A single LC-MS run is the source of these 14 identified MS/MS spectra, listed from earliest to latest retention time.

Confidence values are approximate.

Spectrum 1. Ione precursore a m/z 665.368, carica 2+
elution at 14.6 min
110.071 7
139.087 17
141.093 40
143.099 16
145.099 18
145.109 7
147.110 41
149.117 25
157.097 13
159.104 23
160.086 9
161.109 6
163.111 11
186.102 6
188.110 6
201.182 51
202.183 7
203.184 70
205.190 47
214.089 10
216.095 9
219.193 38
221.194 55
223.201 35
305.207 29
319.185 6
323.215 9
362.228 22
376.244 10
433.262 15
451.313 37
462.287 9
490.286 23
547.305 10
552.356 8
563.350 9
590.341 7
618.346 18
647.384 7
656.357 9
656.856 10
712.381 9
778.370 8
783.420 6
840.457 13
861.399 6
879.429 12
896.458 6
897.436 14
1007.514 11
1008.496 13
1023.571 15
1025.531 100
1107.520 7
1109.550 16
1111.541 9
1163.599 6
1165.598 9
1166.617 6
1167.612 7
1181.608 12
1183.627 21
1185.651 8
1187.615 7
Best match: (itraq8)-GQGAC(cam)TK(itraq8)
Match probability: 0.90
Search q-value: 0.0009
Matched peaks: cleaved tag at 305.207; b1 at 362.228; y1 at 451.313; a2 at 462.287; b2 at 490.286; b3 at 547.305; y2 at 552.356; b4 at 618.346; precursor-H2O++ at 656.357; precursor-NH3++ at 656.856; y3 at 712.381; b5 at 778.370; y4 at 783.420; y5 at 840.457; b6-H2O at 861.399; b6 at 879.429

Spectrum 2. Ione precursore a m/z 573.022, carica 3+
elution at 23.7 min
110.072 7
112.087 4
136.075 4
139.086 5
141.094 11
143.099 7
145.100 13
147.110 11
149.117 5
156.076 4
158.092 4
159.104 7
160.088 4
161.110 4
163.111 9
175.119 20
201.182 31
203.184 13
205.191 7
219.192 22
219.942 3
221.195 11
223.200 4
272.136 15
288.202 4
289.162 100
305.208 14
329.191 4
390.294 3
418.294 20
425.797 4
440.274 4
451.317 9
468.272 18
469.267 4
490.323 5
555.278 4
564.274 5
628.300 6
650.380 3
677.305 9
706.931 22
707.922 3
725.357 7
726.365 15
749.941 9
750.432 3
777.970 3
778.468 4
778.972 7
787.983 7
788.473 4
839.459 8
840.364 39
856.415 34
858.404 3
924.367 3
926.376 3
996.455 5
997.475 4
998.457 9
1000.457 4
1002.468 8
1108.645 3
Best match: (itraq8)-LK(itraq8)EASEK(itraq8)
Match probability: 0.90
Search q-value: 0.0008
Matched peaks: cleaved tag at 305.208; a1 at 390.294; b1 at 418.294; b2++ at 425.797; y1 at 451.317; b3++ at 490.323; y6++ at 650.380

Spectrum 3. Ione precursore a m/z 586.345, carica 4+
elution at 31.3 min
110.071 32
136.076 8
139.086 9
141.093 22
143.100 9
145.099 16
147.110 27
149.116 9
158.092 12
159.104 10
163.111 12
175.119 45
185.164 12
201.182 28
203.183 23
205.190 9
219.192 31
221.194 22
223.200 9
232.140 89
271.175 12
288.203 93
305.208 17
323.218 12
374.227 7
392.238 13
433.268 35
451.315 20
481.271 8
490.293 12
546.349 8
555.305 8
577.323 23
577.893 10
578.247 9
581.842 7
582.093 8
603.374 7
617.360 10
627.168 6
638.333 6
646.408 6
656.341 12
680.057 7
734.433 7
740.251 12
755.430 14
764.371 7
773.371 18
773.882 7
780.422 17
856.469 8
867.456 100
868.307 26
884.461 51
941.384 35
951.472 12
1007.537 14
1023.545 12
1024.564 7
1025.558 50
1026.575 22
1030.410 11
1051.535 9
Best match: (itraq8)-QGIEGFDHSALK(itraq8)K(itraq8)
Match probability: 0.90
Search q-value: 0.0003
Matched peaks: imm(H) at 110.071; b1 at 433.268; y1 at 451.315; b2 at 490.293; y5++ at 577.893; precursor-H2O++++ at 581.842; precursor-NH3++++ at 582.093; b3 at 603.374; y6++ at 646.408; b7 at 1051.535

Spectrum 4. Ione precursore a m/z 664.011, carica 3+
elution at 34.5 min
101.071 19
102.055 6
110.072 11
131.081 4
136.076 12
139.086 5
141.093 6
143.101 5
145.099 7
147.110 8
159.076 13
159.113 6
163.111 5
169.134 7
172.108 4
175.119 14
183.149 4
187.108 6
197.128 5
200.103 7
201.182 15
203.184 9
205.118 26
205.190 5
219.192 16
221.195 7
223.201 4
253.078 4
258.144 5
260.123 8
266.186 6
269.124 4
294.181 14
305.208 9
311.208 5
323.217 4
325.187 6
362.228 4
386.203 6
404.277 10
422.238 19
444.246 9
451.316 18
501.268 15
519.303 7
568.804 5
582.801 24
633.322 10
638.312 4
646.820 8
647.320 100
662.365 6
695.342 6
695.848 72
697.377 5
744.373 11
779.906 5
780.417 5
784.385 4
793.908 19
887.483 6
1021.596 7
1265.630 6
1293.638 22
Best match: (itraq8)-VDRPDNYEPPVQASV
Match probability: 0.99
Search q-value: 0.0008
Matched peaks: imm(Q) at 101.071; imm(E) at 102.055; int AS-CO at 131.081; imm(Y) at 136.076; int AS at 159.076; int PV-CO at 169.134; int QA-CO at 172.108; y2-H2O at 187.108; int PV at 197.128; int QA at 200.103; y2 at 205.118; y3-H2O at 258.144; int PPV at 294.181; int PVQ at 325.187; y4-H2O at 386.203; b1 at 404.277; int PPVQ at 422.238; b5++ at 444.246; b6++ at 501.268; b2 at 519.303; b7++ at 582.801; b8-H2O++ at 638.312; b8++ at 647.320; b9++ at 695.848; y7 at 697.377; b10++ at 744.373; b11++ at 793.908; b5 at 887.483; b8 at 1293.638

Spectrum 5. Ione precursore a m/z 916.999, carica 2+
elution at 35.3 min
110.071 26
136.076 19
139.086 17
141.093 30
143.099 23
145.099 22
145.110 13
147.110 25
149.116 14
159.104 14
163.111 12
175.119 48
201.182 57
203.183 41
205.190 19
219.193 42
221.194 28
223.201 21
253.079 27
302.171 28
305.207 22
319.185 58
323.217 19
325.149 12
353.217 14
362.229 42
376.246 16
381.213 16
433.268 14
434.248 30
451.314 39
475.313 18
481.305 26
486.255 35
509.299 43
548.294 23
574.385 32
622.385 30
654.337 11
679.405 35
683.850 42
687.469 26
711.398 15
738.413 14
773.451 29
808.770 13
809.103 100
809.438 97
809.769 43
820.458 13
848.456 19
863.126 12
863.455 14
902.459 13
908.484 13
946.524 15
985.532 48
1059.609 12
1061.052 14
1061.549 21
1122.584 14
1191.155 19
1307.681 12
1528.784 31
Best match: (itraq8)-GTTFHPDVAEVVTR
Match probability: 0.90
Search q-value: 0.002
Matched peaks: imm(H) at 110.071; y1 at 175.119; b1 at 362.229; b4 at 711.398; y7 at 773.451; a5 at 820.458; b5 at 848.456; precursor-NH3++ at 908.484; y9 at 985.532; y10 at 1122.584

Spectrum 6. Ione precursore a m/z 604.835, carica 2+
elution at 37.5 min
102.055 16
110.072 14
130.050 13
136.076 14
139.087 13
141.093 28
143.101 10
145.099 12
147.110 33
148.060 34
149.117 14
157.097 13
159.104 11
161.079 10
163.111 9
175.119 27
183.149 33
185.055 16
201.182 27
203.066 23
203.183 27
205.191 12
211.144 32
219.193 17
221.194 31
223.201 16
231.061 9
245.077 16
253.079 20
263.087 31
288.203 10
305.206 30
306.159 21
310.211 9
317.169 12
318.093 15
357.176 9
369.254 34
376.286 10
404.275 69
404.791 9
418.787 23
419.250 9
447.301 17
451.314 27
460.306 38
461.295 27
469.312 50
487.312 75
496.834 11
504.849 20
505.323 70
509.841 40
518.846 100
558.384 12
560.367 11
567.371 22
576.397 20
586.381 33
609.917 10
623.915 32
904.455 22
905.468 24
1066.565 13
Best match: (itraq8)-NIIEEMR
Match probability: 0.90
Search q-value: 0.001
Matched peaks: imm(E) at 102.055; y1 at 175.119; y2 at 306.159; b1 at 419.250

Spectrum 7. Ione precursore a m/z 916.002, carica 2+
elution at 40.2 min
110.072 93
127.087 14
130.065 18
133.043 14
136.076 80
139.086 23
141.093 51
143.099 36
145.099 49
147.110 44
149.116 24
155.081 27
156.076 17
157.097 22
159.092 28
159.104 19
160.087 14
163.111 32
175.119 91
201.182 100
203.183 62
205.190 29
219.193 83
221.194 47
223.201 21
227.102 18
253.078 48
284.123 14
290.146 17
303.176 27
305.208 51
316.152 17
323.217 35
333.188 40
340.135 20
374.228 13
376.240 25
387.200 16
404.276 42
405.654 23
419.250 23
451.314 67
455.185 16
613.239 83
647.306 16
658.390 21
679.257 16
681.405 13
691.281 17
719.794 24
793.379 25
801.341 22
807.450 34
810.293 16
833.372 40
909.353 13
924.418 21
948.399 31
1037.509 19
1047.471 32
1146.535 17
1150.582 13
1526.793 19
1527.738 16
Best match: (itraq8)-NC(cam)VDMIITEK(itraq8)
Match probability: 0.90
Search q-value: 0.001
Matched peaks: imm(C(cam)) at 133.043; cleaved tag at 305.208; b1 at 419.250; y1 at 451.314; y3 at 681.405; b4 at 793.379; b5 at 924.418; b6 at 1037.509; b7 at 1150.582

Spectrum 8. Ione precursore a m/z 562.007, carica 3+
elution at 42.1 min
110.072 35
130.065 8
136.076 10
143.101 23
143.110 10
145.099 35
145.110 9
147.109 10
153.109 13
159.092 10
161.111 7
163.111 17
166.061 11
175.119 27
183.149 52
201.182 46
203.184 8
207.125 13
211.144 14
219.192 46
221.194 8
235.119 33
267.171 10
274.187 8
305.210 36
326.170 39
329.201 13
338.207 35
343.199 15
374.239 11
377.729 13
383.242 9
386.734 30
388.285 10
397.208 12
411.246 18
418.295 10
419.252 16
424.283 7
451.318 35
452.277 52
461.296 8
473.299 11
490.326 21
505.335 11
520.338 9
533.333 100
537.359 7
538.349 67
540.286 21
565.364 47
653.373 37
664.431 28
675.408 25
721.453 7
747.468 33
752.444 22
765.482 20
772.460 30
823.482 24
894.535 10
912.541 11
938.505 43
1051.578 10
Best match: (itraq8)-FIVTFPHSK(itraq8)
Match probability: 0.99
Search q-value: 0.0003
Matched peaks: imm(H) at 110.072; cleaved tag at 305.210; y3-H2O++ at 329.201; y3++ at 338.207; y4-H2O++ at 377.729; y4++ at 386.734; a1 at 424.283; y1 at 451.318; b1 at 452.277; y2-H2O at 520.338; y2 at 538.349; b2 at 565.364; b3 at 664.431; y3 at 675.408; b4-H2O at 747.468; b4 at 765.482; y4 at 772.460; b5-H2O at 894.535; b5 at 912.541

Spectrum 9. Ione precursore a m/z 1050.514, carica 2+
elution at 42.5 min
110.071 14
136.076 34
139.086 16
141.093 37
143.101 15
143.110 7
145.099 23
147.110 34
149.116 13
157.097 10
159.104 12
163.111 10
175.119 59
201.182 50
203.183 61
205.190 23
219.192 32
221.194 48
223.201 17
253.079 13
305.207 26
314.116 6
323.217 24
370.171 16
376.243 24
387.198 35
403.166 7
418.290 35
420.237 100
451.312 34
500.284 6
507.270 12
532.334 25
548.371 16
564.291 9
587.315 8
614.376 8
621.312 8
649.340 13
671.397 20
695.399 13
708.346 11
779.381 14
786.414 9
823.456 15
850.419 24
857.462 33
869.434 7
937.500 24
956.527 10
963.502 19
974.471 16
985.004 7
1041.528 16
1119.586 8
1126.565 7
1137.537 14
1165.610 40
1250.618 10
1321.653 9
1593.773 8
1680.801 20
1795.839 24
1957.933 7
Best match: (itraq8)-DSGGSAALYGMAQSIPDR
Match probability: 0.99
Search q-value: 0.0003
Matched peaks: imm(Y) at 136.076; y1 at 175.119; y3-NH3 at 370.171; y3 at 387.198; b1 at 420.237; y4 at 500.284; b2 at 507.270; b3 at 564.291; y5 at 587.315; b4 at 621.312; b5 at 708.346; b6 at 779.381; y7 at 786.414; b7 at 850.419; b8 at 963.502; y9 at 974.471; b9 at 1126.565; y10 at 1137.537; y11 at 1250.618; y12 at 1321.653; y16 at 1593.773; y17 at 1680.801

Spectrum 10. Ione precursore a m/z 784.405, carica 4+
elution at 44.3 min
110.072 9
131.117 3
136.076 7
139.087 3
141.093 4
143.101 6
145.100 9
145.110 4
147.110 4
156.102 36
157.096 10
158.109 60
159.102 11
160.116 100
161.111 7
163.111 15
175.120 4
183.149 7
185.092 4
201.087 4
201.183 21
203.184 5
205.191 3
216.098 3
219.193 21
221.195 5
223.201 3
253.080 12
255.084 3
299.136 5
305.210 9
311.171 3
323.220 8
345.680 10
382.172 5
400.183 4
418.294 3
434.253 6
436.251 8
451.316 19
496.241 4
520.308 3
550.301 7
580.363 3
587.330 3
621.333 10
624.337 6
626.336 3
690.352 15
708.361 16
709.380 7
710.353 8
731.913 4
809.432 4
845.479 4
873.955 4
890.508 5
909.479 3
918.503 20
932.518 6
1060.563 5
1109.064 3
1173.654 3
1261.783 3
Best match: (itraq8)-MNASPLPSNTAEAEMLLQSHQEK(itraq8)
Match probability: 0.99
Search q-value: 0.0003
Matched peaks: imm(H) at 110.072; int PSN at 299.136; int PSNT at 400.183; b1 at 436.251; y1 at 451.316; b2 at 550.301; y2 at 580.363; y7++ at 587.330; b3 at 621.333; b4-H2O at 690.352; b4 at 708.361; y9++ at 709.380; y11++ at 809.432; y4 at 845.479; y12++ at 873.955; a6 at 890.508; y13++ at 909.479; b6 at 918.503; y5 at 932.518; y6 at 1060.563; y17++ at 1109.064; y7 at 1173.654

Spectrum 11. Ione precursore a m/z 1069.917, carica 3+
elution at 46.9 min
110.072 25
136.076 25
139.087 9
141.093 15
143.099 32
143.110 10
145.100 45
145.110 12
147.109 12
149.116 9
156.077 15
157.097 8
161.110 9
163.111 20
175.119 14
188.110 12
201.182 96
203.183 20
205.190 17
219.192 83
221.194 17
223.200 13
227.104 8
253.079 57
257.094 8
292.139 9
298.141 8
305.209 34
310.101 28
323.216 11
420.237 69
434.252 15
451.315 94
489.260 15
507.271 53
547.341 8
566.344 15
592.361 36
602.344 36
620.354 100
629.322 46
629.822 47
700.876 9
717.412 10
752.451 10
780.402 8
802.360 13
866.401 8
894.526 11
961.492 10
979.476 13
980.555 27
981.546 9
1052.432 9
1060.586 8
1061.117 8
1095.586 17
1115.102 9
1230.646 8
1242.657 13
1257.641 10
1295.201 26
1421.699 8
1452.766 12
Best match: (itraq8)-DSLPPYTVEDLK(itraq8)FNEVSVDK(itraq8)
Match probability: 0.90
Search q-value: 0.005
Matched peaks: imm(Y) at 136.076; b1 at 420.237; y1 at 451.315; b2-H2O at 489.260; b2 at 507.271; y2 at 566.344; a3 at 592.361; b3-H2O at 602.344; b3 at 620.354; b4 at 717.412; y4 at 752.451; y6 at 980.555; b10 at 1421.699

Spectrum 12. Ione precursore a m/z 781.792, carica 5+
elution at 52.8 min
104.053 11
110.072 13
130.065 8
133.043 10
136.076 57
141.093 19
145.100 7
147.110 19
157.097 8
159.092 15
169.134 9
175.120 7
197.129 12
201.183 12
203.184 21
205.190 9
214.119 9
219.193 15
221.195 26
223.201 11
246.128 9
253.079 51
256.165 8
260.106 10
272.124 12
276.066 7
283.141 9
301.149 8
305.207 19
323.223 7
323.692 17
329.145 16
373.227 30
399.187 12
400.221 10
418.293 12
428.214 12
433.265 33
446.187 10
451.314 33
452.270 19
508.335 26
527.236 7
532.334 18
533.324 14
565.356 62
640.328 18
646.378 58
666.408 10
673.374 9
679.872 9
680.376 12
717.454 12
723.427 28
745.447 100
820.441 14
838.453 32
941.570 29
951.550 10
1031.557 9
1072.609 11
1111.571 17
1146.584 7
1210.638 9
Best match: (itraq8)-QVNVPVMTNADC(cam)DSVYGIVGDGVVC(cam)IDGTGGK(itraq8)
Match probability: 0.90
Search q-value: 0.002
Matched peaks: imm(M) at 104.053; imm(C(cam)) at 133.043; imm(Y) at 136.076; int VG at 157.097; int VP-CO at 169.134; int VP at 197.129; int VN at 214.119; int GVV at 256.165; int VC(cam) at 260.106; int VGD at 272.124; int DC(cam) at 276.066; int VGDG at 329.145; b1 at 433.265; y1 at 451.314; y2 at 508.335; b2 at 532.334; y3 at 565.356; b3 at 646.378; y4 at 666.408; a4 at 717.454; y5 at 723.427; b4 at 745.447; y6-H2O at 820.441; y6 at 838.453; b6 at 941.570; y7 at 951.550; b7 at 1072.609; y8 at 1111.571; y9 at 1210.638

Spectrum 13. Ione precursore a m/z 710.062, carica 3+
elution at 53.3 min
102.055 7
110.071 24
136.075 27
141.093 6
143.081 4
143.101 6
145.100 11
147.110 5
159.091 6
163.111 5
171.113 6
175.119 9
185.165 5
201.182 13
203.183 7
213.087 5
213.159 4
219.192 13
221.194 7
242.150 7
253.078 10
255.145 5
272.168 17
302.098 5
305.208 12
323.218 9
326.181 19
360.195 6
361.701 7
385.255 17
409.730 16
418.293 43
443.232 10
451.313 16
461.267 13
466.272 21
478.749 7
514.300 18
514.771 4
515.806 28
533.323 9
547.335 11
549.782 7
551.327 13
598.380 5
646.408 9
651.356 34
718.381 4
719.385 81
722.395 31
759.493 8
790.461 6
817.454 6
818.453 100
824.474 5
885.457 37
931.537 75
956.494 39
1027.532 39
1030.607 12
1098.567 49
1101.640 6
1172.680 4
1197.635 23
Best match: (itraq8)-IEGDVIVAAAYAHELPR
Match probability: 0.99
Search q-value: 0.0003
Matched peaks: imm(E) at 102.055; imm(H) at 110.071; imm(Y) at 136.075; int AA at 143.081; int VA at 171.113; y1 at 175.119; int VI-CO at 185.165; int VI at 213.159; int VAA at 242.150; y2-NH3 at 255.145; y2 at 272.168; int EGD at 302.098; y5++ at 326.181; y6++ at 361.701; y3 at 385.255; b1 at 418.293; y7++ at 443.232; y8++ at 478.749; y4 at 514.300; b2 at 547.335; y10++ at 549.782; y5 at 651.356; b4 at 719.385; y6 at 722.395; a5 at 790.461; b5 at 818.453; y7 at 885.457; b6 at 931.537; y8 at 956.494; y9 at 1027.532; b7 at 1030.607; y10 at 1098.567; b8 at 1101.640; b9 at 1172.680; y11 at 1197.635

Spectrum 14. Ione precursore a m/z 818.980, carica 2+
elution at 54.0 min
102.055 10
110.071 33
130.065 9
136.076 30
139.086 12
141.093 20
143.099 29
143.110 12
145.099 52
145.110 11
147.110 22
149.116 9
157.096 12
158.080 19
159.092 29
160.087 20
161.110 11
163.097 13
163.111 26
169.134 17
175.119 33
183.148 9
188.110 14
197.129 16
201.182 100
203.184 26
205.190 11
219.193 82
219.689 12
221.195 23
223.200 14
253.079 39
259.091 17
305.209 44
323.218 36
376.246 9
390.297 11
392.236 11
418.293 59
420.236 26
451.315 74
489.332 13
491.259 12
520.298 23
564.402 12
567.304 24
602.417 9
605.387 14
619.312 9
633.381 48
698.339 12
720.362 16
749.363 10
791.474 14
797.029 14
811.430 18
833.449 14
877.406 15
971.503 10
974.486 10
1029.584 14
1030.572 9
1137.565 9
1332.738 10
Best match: (itraq8)-FDMIYIVK(itraq8)
Match probability: 0.90
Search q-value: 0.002
Matched peaks: imm(Y) at 136.076; cleaved tag at 305.209; y1 at 451.315; b2 at 567.304; b3 at 698.339; b4 at 811.430; b5 at 974.486

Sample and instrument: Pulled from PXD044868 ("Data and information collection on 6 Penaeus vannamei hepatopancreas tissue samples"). This sample is of Penaeus vannamei origin. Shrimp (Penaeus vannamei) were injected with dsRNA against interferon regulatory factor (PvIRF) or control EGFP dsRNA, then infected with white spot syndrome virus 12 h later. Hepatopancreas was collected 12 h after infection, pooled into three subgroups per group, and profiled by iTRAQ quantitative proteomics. The sample: material: hepatopancreas; treatment: white spot syndrome virus infection; time: 12 h post infection. Protease: trypsin. The data come from Q Exactive HF.